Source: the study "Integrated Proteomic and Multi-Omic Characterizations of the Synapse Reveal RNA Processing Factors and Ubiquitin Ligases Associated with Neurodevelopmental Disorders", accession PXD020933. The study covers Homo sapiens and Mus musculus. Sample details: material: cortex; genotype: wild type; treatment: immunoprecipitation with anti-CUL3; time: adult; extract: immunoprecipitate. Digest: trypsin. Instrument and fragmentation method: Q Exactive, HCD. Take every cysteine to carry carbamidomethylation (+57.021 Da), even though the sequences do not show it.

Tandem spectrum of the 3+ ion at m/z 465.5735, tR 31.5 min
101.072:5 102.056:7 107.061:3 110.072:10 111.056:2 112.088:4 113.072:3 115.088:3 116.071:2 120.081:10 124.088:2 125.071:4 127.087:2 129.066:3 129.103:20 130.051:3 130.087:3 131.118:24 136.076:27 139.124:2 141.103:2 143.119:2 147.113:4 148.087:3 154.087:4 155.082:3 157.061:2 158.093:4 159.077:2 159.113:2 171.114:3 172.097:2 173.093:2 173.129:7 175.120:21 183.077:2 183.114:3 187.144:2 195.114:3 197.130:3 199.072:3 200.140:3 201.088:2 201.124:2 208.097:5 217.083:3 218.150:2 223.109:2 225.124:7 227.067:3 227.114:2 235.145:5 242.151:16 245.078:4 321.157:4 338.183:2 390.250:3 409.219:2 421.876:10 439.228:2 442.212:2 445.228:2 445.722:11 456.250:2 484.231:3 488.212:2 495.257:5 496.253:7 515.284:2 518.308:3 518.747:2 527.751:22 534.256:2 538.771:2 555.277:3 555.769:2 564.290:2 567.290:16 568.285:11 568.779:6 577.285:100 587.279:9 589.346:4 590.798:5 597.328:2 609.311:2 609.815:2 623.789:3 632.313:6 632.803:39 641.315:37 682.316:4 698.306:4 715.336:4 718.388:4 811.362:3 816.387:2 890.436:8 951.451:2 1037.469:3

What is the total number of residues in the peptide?
Residues: 12.

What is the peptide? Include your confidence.
LQVSREDAGTYR, firm, 99%

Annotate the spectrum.
101.072 Q immonium; 102.056 E immonium; 112.088 R-17 immonium; 129.066 internal AG; 136.076 Y immonium; 158.093 y1-17; 159.077 internal GT; 175.120 y1; 217.083 internal ED-28; 225.124 b2-17; 227.067 internal ED-18; 242.151 b2; 245.078 internal ED; 321.157 y2-17; 338.183 y2; 439.228 y3; 484.231 y8^2+; 488.212 internal SRED; 496.253 y4; 518.747 y9-18^2+; 527.751 y9^2+; 567.290 y5; 568.285 y10-18^2+; 577.285 y10^2+; 632.313 y11-18^2+; 632.803 y11-17^2+; 641.315 y11^2+; 682.316 y6; 811.362 y7; 1037.469 y9-17

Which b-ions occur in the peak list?
b2.

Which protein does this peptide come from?
Intercellular adhesion molecule 5 (Icam5, Q60625, Mus musculus), residues 712 to 723.

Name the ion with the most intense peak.
That's y10^2+ at m/z 577.285, in other words the last 10 residues (VSREDAGTYR), charge 2+.